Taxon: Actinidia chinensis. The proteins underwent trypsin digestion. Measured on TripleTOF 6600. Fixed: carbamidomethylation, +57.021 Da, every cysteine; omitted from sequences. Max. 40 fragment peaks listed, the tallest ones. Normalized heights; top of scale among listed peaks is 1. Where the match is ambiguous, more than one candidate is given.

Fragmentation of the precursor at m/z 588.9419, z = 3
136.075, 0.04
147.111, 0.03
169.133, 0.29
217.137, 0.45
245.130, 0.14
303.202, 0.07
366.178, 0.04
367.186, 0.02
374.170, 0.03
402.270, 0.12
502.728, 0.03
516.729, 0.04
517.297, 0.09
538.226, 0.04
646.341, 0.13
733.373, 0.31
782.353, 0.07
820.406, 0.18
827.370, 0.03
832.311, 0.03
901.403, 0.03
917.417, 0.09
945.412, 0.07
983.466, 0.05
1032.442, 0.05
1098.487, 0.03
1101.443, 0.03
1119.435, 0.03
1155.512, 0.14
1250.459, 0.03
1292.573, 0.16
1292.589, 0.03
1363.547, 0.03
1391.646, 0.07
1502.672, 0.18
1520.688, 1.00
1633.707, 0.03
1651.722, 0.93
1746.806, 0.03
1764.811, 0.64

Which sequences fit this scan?
LMEVHGDYSSEDVGVK
Confidence: 99%

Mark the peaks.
{"147.111": "y1+", "303.202": "y3+", "402.270": "y4+", "517.297": "y5+", "646.341": "y6+", "733.373": "y7+", "367.186": "y7++", "820.406": "y8+", "983.466": "y9+", "1098.487": "y10+", "1155.512": "y11+", "1292.573": "y12+", "1391.646": "y13+", "1520.688": "y14+", "1651.722": "y15+", "245.130": "b2+", "374.170": "b3+", "782.353": "b7+", "945.412": "b8+", "1032.442": "b9+", "516.729": "b9++", "1363.547": "b12+", "1502.672": "y14-H2O+", "1633.707": "y15-H2O+", "217.137": "a2+", "917.417": "a8+", "1764.811": "precursor+", "366.178": "internal EVH", "136.075": "imm(Y)"}

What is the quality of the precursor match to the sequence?
Since the calculated m/z is 588.9418, the error works out to +0.1 ppm.

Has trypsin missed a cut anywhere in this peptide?
No.